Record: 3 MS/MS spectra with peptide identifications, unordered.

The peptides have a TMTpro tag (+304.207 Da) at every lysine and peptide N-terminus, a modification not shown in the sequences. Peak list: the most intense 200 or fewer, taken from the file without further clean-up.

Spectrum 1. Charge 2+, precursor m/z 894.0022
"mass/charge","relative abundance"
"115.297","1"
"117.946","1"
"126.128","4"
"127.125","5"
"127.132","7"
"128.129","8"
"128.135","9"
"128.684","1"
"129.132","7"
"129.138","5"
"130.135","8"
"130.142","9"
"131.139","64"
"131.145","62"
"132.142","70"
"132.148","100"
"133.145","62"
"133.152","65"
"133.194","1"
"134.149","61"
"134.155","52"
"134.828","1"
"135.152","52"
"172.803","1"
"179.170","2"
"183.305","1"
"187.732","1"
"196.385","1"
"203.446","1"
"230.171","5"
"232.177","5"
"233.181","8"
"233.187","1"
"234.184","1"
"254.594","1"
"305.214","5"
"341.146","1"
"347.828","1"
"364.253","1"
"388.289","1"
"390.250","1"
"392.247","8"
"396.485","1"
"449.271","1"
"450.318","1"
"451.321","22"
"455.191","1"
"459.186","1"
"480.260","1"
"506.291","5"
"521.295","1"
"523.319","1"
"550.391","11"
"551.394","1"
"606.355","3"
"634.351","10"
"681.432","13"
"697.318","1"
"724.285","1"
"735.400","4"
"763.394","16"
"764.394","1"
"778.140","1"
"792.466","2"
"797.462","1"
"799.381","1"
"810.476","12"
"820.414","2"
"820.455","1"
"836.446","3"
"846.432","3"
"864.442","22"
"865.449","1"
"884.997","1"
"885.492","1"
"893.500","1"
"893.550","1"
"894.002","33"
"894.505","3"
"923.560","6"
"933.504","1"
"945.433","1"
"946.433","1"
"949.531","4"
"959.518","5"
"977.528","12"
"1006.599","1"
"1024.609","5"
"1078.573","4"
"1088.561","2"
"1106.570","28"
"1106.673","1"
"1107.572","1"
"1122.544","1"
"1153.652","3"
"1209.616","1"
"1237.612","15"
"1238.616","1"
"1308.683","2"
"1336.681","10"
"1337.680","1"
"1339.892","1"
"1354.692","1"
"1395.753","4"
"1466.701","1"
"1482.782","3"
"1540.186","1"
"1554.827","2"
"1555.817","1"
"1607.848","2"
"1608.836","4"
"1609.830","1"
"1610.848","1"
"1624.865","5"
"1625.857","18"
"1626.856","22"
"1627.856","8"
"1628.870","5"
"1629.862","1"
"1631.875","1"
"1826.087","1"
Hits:
1) SGGQETIEMVK [99%]
Calculated monoisotopic mass: 1785.9792 Da | Precursor mass error: +6.0 ppm | Backbone bonds with an ion: 10 of 10 | Source protein: Desmocollin-2 (Dsc2, P55292) | Position in protein: 778-788
Annotated peaks: 132.148 [reporter] | 132.142 [reporter] | 133.152 [reporter] | 131.139 [reporter] | 131.145 [reporter] | 133.145 [reporter] | 134.149 [reporter] | 135.152 [reporter] | 134.155 [reporter] | 894.002 [parent++] | 1106.570 [b8] | 451.321 [y1] | 864.442 [b6] | 763.394 [b5] | 1237.612 [b9] | 681.432 [y3] | 977.528 [b7] | 810.476 [y4] | 550.391 [y2] | 1336.681 [b10] | 634.351 [b4] | 128.135 [reporter] | 130.142 [reporter] | 392.247 [b1] | 130.135 [reporter] | 128.129 [reporter] | 127.132 [reporter] | 129.132 [reporter] | 923.560 [y5] | 129.138 [reporter] | 959.518 [b7-H2O] | 305.214 [tag ion] | 506.291 [b3] | 1024.609 [y6] | 127.125 [reporter] | 126.128 [reporter] | 949.531 [a7] | 1078.573 [a8] | 735.400 [a5] | 1395.753 [y10] | 846.432 [b6-H2O] | 606.355 [a4] | 894.505 [parent++ isotope] | 1153.652 [y7] | 836.446 [a6] | 792.466 [y4-H2O] | 1308.683 [a10] | 1088.561 [b8-H2O] | 1337.680 [b10 isotope] | 1107.572 [b8 isotope] | 449.271 [b2] | 1209.616 [a9] | 884.997 [parent-H2O++] | 1238.616 [b9 isotope] | 885.492 [parent-H2O++ isotope] | 865.449 [b6 isotope] | 764.394 [b5 isotope] | 364.253 [a1] | 1006.599 [y6-H2O] | 551.394 [y2 isotope]

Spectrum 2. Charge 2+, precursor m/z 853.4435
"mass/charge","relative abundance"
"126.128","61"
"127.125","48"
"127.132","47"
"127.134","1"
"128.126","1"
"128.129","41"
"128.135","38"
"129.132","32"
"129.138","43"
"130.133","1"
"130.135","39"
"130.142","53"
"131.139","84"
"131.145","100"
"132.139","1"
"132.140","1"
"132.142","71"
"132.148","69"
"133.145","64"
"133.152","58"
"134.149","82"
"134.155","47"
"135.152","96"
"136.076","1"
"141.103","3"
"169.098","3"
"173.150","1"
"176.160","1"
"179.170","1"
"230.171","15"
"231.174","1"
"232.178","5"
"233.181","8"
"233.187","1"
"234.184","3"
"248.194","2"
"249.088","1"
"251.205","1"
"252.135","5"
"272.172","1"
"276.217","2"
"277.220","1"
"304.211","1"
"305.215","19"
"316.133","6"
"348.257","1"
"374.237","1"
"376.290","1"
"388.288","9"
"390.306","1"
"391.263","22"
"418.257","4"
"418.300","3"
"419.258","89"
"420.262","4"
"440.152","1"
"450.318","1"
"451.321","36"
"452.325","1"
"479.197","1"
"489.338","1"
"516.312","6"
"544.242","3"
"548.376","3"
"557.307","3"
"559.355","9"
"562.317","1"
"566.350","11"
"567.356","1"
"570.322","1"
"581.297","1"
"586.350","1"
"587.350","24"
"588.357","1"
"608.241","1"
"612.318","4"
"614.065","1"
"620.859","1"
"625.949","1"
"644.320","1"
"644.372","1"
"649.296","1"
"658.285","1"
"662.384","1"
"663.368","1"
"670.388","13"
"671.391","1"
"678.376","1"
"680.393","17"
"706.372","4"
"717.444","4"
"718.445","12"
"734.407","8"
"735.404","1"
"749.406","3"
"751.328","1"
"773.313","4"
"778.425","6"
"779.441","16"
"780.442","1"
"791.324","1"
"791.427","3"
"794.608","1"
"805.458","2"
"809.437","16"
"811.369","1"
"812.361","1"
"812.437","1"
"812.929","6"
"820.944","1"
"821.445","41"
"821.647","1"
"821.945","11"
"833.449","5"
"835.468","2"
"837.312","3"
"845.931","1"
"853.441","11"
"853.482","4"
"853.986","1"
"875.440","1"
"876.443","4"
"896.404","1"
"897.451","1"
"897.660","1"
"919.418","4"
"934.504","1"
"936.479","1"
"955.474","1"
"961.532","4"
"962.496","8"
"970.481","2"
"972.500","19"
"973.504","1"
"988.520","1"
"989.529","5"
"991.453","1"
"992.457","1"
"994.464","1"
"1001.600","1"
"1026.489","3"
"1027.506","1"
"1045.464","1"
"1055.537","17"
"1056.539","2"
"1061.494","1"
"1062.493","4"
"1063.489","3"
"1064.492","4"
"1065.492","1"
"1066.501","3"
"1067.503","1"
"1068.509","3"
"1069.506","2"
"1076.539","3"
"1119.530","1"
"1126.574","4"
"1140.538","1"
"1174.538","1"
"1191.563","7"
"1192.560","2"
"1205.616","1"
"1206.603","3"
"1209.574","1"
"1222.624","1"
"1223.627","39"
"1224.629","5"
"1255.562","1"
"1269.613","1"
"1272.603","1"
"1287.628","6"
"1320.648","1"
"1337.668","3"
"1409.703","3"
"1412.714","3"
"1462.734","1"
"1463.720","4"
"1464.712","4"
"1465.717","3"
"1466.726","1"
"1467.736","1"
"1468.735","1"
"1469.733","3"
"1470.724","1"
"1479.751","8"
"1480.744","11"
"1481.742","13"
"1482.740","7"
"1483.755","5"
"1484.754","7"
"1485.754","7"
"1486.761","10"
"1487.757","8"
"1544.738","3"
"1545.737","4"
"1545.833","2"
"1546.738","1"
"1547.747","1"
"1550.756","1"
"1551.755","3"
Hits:
1) NPAM(ox)YENDK [99%]
Calculated monoisotopic mass: 1704.8638 Da | Precursor mass error: +5.1 ppm | Backbone bonds with an ion: 8 of 8 | Source protein: Cytochrome b-c1 complex subunit 8 (Uqcrq, Q9CQ69) | Position in protein: 74-82
Annotated peaks: 131.145 [reporter] | 135.152 [reporter] | 419.258 [b1] | 131.139 [reporter] | 134.149 [reporter] | 132.142 [reporter] | 132.148 [reporter] | 133.145 [reporter] | 126.128 [reporter] | 133.152 [reporter] | 130.142 [reporter] | 127.125 [reporter] | 134.155 [reporter] | 127.132 [reporter] | 129.138 [reporter] | 128.129 [reporter] | 821.445 [parent-CH4SO++] | 1223.627 [y8-CH4SO] | 130.135 [reporter] | 128.135 [reporter] | 451.321 [y1] | 129.132 [reporter] | 587.350 [b3] | 391.263 [a1] | 972.500 [y5] | 305.215 [tag ion] | 1055.537 [y6-CH4SO] | 680.393 [y3] | 809.437 [y4] | 670.388 [b4-CH4SO] | 853.441 [parent++] | 821.945 [parent-CH4SO++ isotope] | 566.350 [y2] | 559.355 [a3] | 962.496 [b6-CH4SO] | 1191.563 [b8-CH4SO] | 516.312 [b2] | 1287.628 [y8] | 316.133 [int(PAM(ox))] | 1224.629 [y8-CH4SO isotope] | 833.449 [b5-CH4SO] | 420.262 [b1 isotope] | 1126.574 [y7-CH4SO] | 612.318 [y8-CH4SO++] | 1076.539 [b7-CH4SO] | 1026.489 [b6] | 791.427 [y4-H2O] | 1192.560 [b8-CH4SO isotope] | 1056.539 [y6-CH4SO isotope] | 1255.562 [b8] | 130.133 [reporter] | 663.368 [y3-NH3] | 132.140 [reporter] | 136.076 [Y immonium] | 132.139 [reporter] | 127.134 [reporter] | 1140.538 [b7] | 570.322 [b3-NH3] | 128.126 [reporter] | 955.474 [y5-NH3] | 1269.613 [y8-H2O] | 452.325 [y1 isotope] | 897.451 [b5] | 608.241 [int(PAM(ox)YE)] | 479.197 [int(PAM(ox)Y)] | 1119.530 [y6] | 973.504 [y5 isotope] | 644.320 [y8++] | 662.384 [y3-H2O] | 671.391 [b4-CH4SO isotope] | 440.152 [int(M(ox)YE)] | 588.357 [b3 isotope] | 567.356 [y2 isotope]

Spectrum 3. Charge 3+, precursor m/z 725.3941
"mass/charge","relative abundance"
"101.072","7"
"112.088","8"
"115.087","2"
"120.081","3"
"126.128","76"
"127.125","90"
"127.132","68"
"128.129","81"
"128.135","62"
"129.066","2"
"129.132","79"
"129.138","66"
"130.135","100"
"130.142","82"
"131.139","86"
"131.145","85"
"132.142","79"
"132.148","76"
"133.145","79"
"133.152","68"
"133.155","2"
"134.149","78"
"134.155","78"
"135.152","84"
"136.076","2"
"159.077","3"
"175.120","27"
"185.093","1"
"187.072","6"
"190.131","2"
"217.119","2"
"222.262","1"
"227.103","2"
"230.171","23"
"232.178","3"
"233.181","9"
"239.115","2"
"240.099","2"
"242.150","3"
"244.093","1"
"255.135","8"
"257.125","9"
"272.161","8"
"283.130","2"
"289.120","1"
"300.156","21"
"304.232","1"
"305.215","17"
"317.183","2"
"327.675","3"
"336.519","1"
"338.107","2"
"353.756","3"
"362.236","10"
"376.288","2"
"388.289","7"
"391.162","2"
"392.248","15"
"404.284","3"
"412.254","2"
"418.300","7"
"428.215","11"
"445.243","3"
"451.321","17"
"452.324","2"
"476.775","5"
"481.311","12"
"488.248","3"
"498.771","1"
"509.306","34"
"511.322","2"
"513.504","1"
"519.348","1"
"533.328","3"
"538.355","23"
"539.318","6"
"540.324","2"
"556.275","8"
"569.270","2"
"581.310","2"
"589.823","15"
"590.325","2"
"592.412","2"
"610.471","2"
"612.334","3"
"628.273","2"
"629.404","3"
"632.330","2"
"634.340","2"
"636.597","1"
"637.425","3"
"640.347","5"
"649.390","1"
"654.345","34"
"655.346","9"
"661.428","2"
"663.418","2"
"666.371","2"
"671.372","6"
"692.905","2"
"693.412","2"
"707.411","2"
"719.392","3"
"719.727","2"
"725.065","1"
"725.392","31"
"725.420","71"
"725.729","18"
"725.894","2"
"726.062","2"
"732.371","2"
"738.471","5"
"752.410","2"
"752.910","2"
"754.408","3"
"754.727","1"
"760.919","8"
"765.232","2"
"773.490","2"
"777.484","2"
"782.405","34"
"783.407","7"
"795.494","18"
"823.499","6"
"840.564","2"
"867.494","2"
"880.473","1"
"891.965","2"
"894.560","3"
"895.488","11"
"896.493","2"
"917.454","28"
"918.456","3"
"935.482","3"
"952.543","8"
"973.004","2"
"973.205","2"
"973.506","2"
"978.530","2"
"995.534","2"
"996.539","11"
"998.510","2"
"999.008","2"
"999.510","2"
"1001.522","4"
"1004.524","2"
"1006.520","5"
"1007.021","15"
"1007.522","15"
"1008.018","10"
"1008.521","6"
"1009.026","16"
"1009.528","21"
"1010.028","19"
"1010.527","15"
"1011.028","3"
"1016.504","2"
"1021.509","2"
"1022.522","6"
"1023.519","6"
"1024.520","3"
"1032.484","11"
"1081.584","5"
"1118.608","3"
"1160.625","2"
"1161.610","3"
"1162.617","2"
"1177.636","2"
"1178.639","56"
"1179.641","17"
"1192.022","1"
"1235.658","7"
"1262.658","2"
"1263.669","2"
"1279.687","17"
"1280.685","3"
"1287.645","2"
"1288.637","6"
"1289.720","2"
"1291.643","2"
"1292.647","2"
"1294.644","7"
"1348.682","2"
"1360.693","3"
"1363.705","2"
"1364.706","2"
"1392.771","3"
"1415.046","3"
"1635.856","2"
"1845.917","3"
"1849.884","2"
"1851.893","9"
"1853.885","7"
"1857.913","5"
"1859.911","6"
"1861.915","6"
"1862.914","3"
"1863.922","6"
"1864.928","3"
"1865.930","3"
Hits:
1) SFDQLTPEESKER [99%]
Calculated monoisotopic mass: 2173.1512 Da | Precursor mass error: +4.3 ppm | Backbone bonds with an ion: 10 of 12 | Source protein: Calumenin (Calu, O35887) | Position in protein: 60-72
Annotated peaks: 130.135 [reporter] | 127.125 [reporter] | 131.139 [reporter] | 131.145 [reporter] | 135.152 [reporter] | 130.142 [reporter] | 128.129 [reporter] | 132.142 [reporter] | 129.132 [reporter] | 133.145 [reporter] | 134.155 [reporter] | 134.149 [reporter] | 126.128 [reporter] | 132.148 [reporter] | 133.152 [reporter] | 127.132 [reporter] | 129.138 [reporter] | 128.135 [reporter] | 1178.639 [y7] | 782.405 [b4] | 654.345 [b3] | 725.392 [parent+++] | 175.120 [y1] | 725.729 [parent+++ isotope] | 1179.641 [y7 isotope] | 1279.687 [y8] | 305.215 [tag ion] | 589.823 [y7++] | 392.248 [b1] | 996.539 [b6] | 895.488 [b5] | 655.346 [b3 isotope] | 112.088 [R-NH3 immonium] | 760.919 [y10++] | 952.543 [y5] | 101.072 [Q immonium] | 783.407 [b4 isotope] | 539.318 [b2] | 823.499 [y4] | 640.347 [y8++] | 476.775 [y5++] | 1081.584 [y6] | 1161.610 [y7-NH3] | 1392.771 [y9] | 1280.685 [y8 isotope] | 120.081 [F immonium] | 754.408 [a4] | 719.392 [parent-H2O+++] | 590.325 [y7++ isotope] | 867.494 [a5] | 391.162 [int(FDQ)] | 1004.524 [int(PEESKE)] | 412.254 [y4++] | 1160.625 [y7-H2O] | 891.965 [y12++] | 719.727 [parent-H2O+++ isotope] | 511.322 [a2] | 726.062 [parent+++ 2nd isotope] | 1635.856 [y11] | 896.493 [b5 isotope] | 978.530 [b6-H2O] | 581.310 [y7-NH3++] | 540.324 [b2 isotope] | 752.410 [y10-NH3++] | 1262.658 [y8-NH3] | 1162.617 [y7-NH3 isotope] | 133.155 [reporter] | 752.910 [y10-NH3++ isotope] | 1263.669 [y8-NH3 isotope] | 649.390 [int(ESK)]

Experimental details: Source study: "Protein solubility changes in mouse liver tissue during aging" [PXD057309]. Sample organism: Mus musculus. The study examines how protein solubility changes in mouse liver with age, profiling soluble and insoluble (insolubilome) protein fractions. Liver tissue fractions from mice of different ages were TMT 18-plex labelled, pooled and fractionated, so each run holds all conditions. Conditions of this sample: run type: fraction series; material: liver; fraction: 31. Protein cleavage by trypsin. Instrument: Orbitrap Exploris 480, HCD.